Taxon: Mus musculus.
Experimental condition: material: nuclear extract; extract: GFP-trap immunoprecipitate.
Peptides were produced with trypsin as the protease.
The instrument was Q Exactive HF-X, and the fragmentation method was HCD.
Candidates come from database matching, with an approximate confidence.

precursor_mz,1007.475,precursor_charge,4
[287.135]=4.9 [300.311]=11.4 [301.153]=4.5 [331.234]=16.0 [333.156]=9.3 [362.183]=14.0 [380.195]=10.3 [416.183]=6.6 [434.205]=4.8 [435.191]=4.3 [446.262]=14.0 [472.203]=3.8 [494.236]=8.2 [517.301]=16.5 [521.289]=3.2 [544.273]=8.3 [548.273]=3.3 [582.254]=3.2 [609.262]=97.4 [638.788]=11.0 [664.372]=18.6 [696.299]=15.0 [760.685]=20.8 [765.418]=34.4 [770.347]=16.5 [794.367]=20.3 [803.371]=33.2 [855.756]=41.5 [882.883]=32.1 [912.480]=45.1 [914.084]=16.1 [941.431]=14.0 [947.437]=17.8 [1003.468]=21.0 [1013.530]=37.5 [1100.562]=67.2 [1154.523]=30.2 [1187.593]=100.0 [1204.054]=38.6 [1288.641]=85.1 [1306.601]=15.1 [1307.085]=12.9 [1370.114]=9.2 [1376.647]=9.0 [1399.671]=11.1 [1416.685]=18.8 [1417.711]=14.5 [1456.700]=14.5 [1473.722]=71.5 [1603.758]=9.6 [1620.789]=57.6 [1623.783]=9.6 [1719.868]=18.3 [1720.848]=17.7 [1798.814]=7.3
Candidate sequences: not identified